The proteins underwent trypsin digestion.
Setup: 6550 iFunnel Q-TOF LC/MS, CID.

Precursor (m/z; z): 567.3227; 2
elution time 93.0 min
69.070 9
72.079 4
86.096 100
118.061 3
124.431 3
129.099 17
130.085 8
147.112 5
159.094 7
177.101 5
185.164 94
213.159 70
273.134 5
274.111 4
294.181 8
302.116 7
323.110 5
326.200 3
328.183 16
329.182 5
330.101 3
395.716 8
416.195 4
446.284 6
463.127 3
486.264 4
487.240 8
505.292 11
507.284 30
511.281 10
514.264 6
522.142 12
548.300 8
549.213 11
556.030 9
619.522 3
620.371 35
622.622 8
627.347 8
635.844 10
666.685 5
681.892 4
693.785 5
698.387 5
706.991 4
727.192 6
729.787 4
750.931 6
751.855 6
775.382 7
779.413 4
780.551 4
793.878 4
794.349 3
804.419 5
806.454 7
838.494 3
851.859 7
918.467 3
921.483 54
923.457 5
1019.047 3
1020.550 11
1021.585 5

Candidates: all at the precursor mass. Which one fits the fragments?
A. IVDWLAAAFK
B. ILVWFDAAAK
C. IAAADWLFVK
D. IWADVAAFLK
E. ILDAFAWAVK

Option: A; peptide: IVDWLAAAFK. Matched b and y ions: 12 for A, 2 for B, 2 for C, 2 for D and 2 for E.

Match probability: 0.99
Fragment matches: 72.079 immonium V | 86.096 immonium L/I | 130.085 y1-NH3 | 147.112 y1 | 159.094 immonium W | 185.164 a2 | 213.159 b2 | 294.181 y2 | 328.183 b3 | 507.284 y5 | 514.264 b4 | 620.371 y6 | 627.347 b5 | 698.387 b6 | 806.454 y7 | 921.483 y8 | 1020.550 y9